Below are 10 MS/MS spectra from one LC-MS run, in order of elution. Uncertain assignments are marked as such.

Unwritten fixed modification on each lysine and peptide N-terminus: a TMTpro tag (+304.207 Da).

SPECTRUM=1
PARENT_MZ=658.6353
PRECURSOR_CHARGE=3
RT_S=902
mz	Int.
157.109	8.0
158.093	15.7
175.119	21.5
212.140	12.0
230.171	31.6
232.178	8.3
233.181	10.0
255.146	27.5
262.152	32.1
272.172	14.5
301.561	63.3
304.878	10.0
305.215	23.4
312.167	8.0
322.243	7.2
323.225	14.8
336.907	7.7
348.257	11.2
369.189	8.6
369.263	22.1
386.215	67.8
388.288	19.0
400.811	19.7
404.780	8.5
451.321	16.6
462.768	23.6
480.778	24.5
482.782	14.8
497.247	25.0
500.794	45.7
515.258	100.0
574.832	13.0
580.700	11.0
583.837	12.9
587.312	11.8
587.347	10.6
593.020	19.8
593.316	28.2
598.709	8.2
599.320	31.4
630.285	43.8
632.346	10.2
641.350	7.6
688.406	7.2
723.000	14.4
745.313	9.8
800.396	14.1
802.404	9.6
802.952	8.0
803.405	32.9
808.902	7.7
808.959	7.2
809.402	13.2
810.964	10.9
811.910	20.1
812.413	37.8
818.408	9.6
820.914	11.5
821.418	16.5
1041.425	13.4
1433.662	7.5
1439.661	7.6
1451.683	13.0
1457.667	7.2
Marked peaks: 175.119 (y(1)) | 272.172 (y(2)) | 386.215 (y(4)) | 515.258 (y(5)) | 630.285 (y(6)) | 745.313 (y(7)) | 369.263 (b(1)++) | 404.780 (b(2)++) | 157.109 (y(1)-H2O) | 158.093 (y(1)-NH3) | 255.146 (y(2)-NH3) | 312.167 (y(3)-NH3) | 369.189 (y(4)-NH3) | 497.247 (y(5)-H2O) | 305.215 (intact tag)
Top hit: KASS(ph)S(ph)DDEGGPR - weak / KAS(ph)SS(ph)DDEGGPR - very weak / KAS(ph)S(ph)SDDEGGPR - very weak
Species: Mus musculus
Measured neutral mass: 1972.884 Da

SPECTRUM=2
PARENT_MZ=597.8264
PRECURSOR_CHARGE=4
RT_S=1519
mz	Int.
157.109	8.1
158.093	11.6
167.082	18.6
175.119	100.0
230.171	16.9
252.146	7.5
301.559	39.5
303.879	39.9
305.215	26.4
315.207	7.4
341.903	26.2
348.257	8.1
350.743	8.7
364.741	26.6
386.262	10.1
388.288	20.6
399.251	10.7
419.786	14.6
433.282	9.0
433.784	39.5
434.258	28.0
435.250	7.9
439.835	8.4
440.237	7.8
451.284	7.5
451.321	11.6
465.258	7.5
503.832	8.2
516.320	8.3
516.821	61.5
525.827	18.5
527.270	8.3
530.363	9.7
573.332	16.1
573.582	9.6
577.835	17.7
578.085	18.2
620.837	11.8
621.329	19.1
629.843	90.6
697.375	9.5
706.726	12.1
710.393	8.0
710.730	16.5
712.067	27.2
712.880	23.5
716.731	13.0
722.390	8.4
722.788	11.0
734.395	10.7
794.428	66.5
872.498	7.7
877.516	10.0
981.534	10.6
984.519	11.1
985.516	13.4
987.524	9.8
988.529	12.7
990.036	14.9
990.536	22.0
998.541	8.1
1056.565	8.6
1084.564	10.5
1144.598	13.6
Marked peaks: 175.119 (y(1)) | 440.237 (y(3)) | 527.270 (y(4)) | 697.375 (y(6)) | 794.428 (y(7)) | 629.843 (y(12)++) | 434.258 (b(1)) | 433.784 (b(2)++) | 157.109 (y(1)-H2O) | 158.093 (y(1)-NH3) | 1144.598 (y(11)-NH3) | 620.837 (y(12)-H2O++) | 621.329 (y(12)-NH3++) | 712.880 (y(14)-H3PO4++) | 516.821 (b(4)-H3PO4++) | 573.332 (parent-H3PO4++++) | 465.258 (PPGGR internal) | 530.363 (KP internal) | 305.215 (intact tag) | 573.582 (parent-H3PO4++++ isotope)
Top hit: EKPS(ph)PPGGRPGLSQHR - very strong
Modified residues: phosphorylation on S4
Molecular formula: C88[13C]14H169N28[15N]4O31P
Mass error: +1.9 ppm
Share of listed intensity explained: 48%
Species: Mus musculus
Measured neutral mass: 2387.276 Da

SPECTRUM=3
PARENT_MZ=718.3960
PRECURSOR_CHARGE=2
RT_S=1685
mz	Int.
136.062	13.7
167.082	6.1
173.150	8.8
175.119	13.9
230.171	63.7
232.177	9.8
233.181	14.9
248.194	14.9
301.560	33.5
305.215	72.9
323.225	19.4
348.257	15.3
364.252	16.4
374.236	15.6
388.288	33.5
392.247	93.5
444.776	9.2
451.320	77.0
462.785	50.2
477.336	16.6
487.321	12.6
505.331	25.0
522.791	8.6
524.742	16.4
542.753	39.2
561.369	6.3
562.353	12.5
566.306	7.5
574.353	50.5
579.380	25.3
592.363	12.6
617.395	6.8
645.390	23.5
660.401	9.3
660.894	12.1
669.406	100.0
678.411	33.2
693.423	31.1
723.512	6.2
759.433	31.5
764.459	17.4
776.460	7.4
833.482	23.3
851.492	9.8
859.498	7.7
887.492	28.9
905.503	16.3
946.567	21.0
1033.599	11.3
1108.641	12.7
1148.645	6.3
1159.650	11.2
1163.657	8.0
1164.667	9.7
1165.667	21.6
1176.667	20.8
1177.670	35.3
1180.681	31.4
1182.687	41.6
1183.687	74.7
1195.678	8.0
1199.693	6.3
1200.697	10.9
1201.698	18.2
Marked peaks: 451.320 (y(1)) | 579.380 (y(2)) | 693.423 (y(3)) | 764.459 (y(4)) | 392.247 (b(1)) | 505.331 (b(2)) | 561.369 (y(2)-H2O) | 562.353 (y(2)-NH3) | 833.482 (y(5)-H3PO4) | 946.567 (y(6)-H3PO4) | 487.321 (b(2)-H2O) | 574.353 (b(3)-H3PO4) | 645.390 (b(4)-H3PO4) | 759.433 (b(5)-H3PO4) | 887.492 (b(6)-H3PO4) | 364.252 (a(1)) | 477.336 (a(2)) | 669.406 (parent-H3PO4++) | 305.215 (intact tag)
Top hit: SIS(ph)ANQK - very strong
Modified residues: phosphorylation on S3
Molecular formula: C46[13C]14H105N12[15N]4O21P
Mass error: +3.2 ppm
Share of listed intensity explained: 45%
Species: Mus musculus
Measured neutral mass: 1434.777 Da

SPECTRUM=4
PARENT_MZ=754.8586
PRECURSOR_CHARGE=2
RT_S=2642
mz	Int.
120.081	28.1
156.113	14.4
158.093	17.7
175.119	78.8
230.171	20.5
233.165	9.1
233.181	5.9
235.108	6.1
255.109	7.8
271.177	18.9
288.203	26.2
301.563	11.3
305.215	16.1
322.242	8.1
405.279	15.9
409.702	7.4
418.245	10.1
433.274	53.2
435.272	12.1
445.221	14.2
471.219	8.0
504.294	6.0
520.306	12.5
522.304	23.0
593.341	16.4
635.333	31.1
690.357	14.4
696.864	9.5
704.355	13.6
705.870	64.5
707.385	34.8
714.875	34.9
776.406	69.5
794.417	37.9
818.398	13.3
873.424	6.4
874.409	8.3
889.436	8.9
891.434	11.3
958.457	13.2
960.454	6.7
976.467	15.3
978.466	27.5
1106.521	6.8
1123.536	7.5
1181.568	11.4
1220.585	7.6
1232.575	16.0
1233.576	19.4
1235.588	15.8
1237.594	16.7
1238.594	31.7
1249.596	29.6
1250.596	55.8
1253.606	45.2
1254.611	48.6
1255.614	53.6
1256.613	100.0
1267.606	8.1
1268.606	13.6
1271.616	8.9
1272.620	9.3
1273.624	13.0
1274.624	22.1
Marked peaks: 175.119 (y(1)) | 288.203 (y(2)) | 435.272 (y(3)) | 522.304 (y(4)) | 593.341 (y(5)) | 707.385 (y(6)) | 433.274 (b(1)) | 520.306 (b(2)) | 635.333 (b(3)) | 158.093 (y(1)-NH3) | 271.177 (y(2)-NH3) | 418.245 (y(3)-NH3) | 504.294 (y(4)-H2O) | 690.357 (y(6)-NH3) | 776.406 (y(7)-H3PO4) | 891.434 (y(8)-H3PO4) | 978.466 (y(9)-H3PO4) | 704.355 (b(4)-H3PO4) | 818.398 (b(5)-H3PO4) | 889.436 (b(6)-H3PO4) | 976.467 (b(7)-H3PO4) | 1123.536 (b(8)-H3PO4) | 405.279 (a(1)) | 705.870 (parent-H3PO4++) | 235.108 (SF internal) | 120.081 (immonium F) | 305.215 (intact tag)
Top hit: QSDS(ph)NASFLR - very strong
Modified residues: phosphorylation on S4
Molecular formula: C54[13C]7H99N16[15N]2O24P
Mass error: +2.2 ppm
Share of listed intensity explained: 46%
Measured neutral mass: 1507.703 Da

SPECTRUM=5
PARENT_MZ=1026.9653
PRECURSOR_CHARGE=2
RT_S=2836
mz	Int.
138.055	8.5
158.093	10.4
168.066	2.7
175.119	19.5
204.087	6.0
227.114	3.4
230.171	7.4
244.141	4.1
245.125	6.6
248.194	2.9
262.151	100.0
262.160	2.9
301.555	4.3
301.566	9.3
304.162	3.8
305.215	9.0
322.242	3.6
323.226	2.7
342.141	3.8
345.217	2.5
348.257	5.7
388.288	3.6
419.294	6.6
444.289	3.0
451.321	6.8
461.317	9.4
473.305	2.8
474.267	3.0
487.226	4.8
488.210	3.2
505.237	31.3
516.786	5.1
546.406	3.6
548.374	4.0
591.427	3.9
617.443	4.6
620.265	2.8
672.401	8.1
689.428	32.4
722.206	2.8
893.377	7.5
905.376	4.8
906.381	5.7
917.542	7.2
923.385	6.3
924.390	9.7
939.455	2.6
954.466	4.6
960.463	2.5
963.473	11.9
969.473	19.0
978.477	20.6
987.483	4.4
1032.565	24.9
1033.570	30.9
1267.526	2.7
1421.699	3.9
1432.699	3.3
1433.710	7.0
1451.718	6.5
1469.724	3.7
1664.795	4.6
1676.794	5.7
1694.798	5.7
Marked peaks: 175.119 (y(1)) | 262.151 (y(2)) | 505.237 (y(4)) | 620.265 (y(5)) | 461.317 (b(1)) | 689.428 (b(3)) | 917.542 (b(5)) | 1032.565 (b(6)) | 158.093 (y(1)-NH3) | 244.141 (y(2)-H2O) | 245.125 (y(2)-NH3) | 487.226 (y(4)-H2O) | 488.210 (y(4)-NH3) | 923.385 (y(8)-H3PO4) | 672.401 (b(3)-NH3) | 546.406 (a(2)) | 305.215 (intact tag) | 1033.570 (b(6) isotope)
Top hit: RLDVEDS(ph)SFDQDSR - weak / RLDVEDSS(ph)FDQDSR - weak
Species: Mus musculus
Measured neutral mass: 2051.916 Da

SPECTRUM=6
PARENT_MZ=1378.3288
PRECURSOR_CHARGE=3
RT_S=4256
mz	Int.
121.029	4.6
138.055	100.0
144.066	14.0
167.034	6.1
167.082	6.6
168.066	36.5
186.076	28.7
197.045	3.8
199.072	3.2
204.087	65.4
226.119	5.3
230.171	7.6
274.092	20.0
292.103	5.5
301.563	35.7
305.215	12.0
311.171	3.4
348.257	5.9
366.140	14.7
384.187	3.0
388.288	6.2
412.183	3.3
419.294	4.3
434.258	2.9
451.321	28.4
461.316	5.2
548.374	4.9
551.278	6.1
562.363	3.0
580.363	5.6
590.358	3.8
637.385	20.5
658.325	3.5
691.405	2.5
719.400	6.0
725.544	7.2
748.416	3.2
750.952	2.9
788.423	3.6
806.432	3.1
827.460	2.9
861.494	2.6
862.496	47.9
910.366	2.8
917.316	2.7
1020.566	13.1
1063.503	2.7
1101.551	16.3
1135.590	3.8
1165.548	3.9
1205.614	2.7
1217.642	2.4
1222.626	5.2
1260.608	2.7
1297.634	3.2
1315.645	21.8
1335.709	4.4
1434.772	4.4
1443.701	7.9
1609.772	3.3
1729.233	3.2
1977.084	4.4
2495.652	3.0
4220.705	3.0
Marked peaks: 451.321 (y(1)) | 580.363 (y(2)) | 637.385 (y(3)) | 862.496 (y(5)) | 1020.566 (y(7)) | 1135.590 (y(8)) | 1222.626 (y(9)) | 1335.709 (y(10)) | 1434.772 (y(11)) | 461.316 (b(1)) | 590.358 (b(2)) | 719.400 (b(3)) | 806.432 (b(4)) | 1165.548 (b(7)) | 748.416 (y(4)-NH3) | 788.423 (b(4)-H2O) | 1101.551 (b(7)-CH4SO) | 1315.645 (b(9)-CH4SO) | 1443.701 (b(10)-CH4SO) | 562.363 (a(2)) | 691.405 (a(3)) | 384.187 (PSAQ internal) | 412.183 (PQGE internal) | 305.215 (intact tag)
Top hit: REESPM(ox)DVDQPS(ph)PSAQDTQSIVISDGTPQGEK - very weak / REESPM(ox)DVDQPSPSAQDTQS(ph)IVISDGTPQGEK - very weak / REESPM(ox)DVDQPSPSAQDT(ph)QSIVISDGTPQGEK - very weak / REESPM(ox)DVDQPSPS(ph)AQDTQSIVISDGTPQGEK - very weak
Species: Mus musculus
Measured neutral mass: 4131.965 Da

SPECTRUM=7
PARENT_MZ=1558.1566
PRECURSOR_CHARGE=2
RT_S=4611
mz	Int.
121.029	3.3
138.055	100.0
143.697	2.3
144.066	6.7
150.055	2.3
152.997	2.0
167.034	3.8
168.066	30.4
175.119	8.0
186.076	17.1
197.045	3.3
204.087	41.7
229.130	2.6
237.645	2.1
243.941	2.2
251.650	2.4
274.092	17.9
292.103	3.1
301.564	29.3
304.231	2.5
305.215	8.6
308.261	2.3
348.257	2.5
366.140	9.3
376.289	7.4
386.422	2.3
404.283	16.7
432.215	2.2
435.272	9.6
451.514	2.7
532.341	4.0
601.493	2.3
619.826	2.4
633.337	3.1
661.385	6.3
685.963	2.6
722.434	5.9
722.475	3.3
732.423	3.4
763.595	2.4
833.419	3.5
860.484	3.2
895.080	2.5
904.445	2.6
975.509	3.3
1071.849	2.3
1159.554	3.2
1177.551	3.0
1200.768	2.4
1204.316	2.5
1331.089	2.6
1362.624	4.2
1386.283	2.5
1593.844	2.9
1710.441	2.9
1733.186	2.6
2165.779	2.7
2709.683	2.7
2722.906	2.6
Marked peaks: 175.119 (y(1)) | 435.272 (y(3)) | 404.283 (b(1)) | 532.341 (b(2)) | 661.385 (b(3)) | 732.423 (b(4)) | 860.484 (b(5)) | 975.509 (b(6)) | 633.337 (y(5)-CH4SO) | 833.419 (y(7)-CH4SO) | 1177.551 (y(11)-CH4SO) | 1362.624 (y(14)-CH4SO) | 1159.554 (b(8)-H2O) | 376.289 (a(1)) | 305.215 (intact tag)
Top hit: VQEAQDSDS(ph)DTEGGATGGEAEM(ox)DFLR - very weak / VQEAQDSDSDT(ph)EGGATGGEAEM(ox)DFLR - very weak / VQEAQDSDSDTEGGAT(ph)GGEAEM(ox)DFLR - very weak / VQEAQDS(ph)DSDTEGGATGGEAEM(ox)DFLR - very weak
Species: Mus musculus
Measured neutral mass: 3114.299 Da

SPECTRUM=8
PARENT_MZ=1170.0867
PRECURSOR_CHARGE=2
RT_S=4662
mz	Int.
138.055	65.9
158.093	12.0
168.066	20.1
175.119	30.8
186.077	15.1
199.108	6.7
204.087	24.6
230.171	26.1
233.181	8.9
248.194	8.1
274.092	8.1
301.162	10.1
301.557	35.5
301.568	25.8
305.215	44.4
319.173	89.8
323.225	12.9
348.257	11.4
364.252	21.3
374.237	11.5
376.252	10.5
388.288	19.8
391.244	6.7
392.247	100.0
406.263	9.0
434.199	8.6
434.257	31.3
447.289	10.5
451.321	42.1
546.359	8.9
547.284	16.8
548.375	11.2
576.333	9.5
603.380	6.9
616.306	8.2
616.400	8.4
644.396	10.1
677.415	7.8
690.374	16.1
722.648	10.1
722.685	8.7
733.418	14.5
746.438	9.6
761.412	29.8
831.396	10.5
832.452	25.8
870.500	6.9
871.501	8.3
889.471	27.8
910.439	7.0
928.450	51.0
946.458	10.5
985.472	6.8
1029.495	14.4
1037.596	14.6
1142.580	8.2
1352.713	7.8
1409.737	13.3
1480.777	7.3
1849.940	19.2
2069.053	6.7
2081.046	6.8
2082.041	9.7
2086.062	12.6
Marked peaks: 175.119 (y(1)) | 319.173 (y(3)) | 434.199 (y(4)) | 547.284 (y(5)) | 392.247 (b(1)) | 576.333 (b(3)) | 690.374 (b(5)) | 761.412 (b(6)) | 832.452 (b(7)) | 889.471 (b(8)) | 158.093 (y(1)-NH3) | 301.162 (y(3)-H2O) | 616.306 (y(6)-H3PO4) | 831.396 (y(8)-H3PO4) | 928.450 (y(9)-H3PO4) | 1029.495 (y(10)-H3PO4) | 1142.580 (y(11)-H3PO4) | 1352.713 (y(13)-H3PO4) | 1409.737 (y(14)-H3PO4) | 1480.777 (y(15)-H3PO4) | 1849.940 (y(20)-H3PO4) | 364.252 (a(1)) | 733.418 (a(6)) | 199.108 (TP internal) | 305.215 (intact tag)
Top hit: SPSGGAAGPLLTPSQS(ph)LDGSR - strong
Modified residues: phosphorylation on S16
Molecular formula: C89[13C]7H161N26[15N]2O37P
Mass error: +4.2 ppm
Share of listed intensity explained: 51%
Species: Mus musculus
Measured neutral mass: 2338.159 Da

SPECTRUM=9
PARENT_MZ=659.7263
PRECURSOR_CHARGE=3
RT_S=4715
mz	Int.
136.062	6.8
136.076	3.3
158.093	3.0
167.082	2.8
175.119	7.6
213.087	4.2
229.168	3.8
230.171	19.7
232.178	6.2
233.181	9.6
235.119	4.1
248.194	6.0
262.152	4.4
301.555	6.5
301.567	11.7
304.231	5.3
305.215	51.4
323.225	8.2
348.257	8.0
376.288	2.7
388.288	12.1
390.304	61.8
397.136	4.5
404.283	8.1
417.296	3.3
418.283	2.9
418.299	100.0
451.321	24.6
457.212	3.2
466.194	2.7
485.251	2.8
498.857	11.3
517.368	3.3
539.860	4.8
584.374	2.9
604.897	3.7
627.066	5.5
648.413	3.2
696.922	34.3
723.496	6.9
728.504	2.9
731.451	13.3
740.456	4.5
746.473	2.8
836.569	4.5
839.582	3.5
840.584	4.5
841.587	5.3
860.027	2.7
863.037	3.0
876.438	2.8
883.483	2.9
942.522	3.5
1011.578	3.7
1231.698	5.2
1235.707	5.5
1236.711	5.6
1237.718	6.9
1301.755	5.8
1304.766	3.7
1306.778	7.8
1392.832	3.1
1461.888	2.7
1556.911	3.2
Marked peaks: 451.321 (y(1)) | 498.857 (y(3)++) | 604.897 (y(5)++) | 648.413 (y(6)++) | 418.299 (b(1)) | 1461.888 (y(8)-H3PO4) | 731.451 (y(8)-H3PO4++) | 584.374 (b(3)-H3PO4) | 883.483 (b(6)-H3PO4) | 390.304 (a(1)) | 627.066 (parent-H3PO4+++) | 305.215 (intact tag)
Top hit: IPS(ph)SPDLKK - moderate / IPSS(ph)PDLKK - very weak
Species: Mus musculus
Measured neutral mass: 1976.157 Da

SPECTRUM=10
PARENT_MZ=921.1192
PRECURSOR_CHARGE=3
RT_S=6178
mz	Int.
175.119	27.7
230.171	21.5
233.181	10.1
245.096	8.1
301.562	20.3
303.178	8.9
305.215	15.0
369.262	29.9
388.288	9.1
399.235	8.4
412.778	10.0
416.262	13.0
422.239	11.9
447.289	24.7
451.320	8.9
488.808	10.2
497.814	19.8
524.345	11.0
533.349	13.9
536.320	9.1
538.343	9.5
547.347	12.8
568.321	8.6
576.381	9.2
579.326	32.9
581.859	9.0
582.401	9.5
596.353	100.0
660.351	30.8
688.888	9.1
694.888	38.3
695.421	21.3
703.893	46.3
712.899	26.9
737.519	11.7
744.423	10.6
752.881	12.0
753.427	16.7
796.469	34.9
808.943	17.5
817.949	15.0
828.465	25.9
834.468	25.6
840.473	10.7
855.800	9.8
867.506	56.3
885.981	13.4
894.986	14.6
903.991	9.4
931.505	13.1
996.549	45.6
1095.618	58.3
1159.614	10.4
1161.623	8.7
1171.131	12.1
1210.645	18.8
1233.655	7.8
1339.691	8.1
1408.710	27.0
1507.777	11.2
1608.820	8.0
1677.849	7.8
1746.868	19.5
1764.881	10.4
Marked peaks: 175.119 (y(1)) | 303.178 (y(2)) | 416.262 (y(3)) | 660.351 (y(5)) | 931.505 (y(8)) | 1159.614 (y(10)) | 737.519 (b(1)) | 369.262 (b(1)++) | 412.778 (b(2)++) | 399.235 (y(3)-NH3) | 596.353 (y(5)-CH4SO) | 695.421 (y(6)-CH4SO) | 796.469 (y(7)-CH4SO) | 867.506 (y(8)-CH4SO) | 996.549 (y(9)-CH4SO) | 1095.618 (y(10)-CH4SO) | 1210.645 (y(11)-CH4SO) | 1339.691 (y(12)-CH4SO) | 447.289 (b(3)-H3PO4++) | 497.814 (b(4)-H3PO4++) | 547.347 (b(5)-H3PO4++) | 752.881 (b(8)-H3PO4++) | 305.215 (intact tag)
Top hit: KSS(ph)TVS(ph)EDVEATVPM(ox)LQR - strong
Modified residues: phosphorylation on S3, phosphorylation on S6 and oxidation on M15
Molecular formula: C98[13C]14H193N25[15N]4O44P2S
Mass error: +2.0 ppm
Share of listed intensity explained: 49%
Species: Mus musculus
Measured neutral mass: 2760.336 Da

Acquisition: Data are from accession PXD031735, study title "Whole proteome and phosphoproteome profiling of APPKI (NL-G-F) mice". Taxon: Mus musculus. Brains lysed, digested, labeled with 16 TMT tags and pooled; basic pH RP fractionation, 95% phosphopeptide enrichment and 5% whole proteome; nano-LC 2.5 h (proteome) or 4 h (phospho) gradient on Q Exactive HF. Sample conditions: material: brain. Proteins were digested with trypsin. The mass spectrometer used was Q Exactive HF, with HCD as the fragmentation method.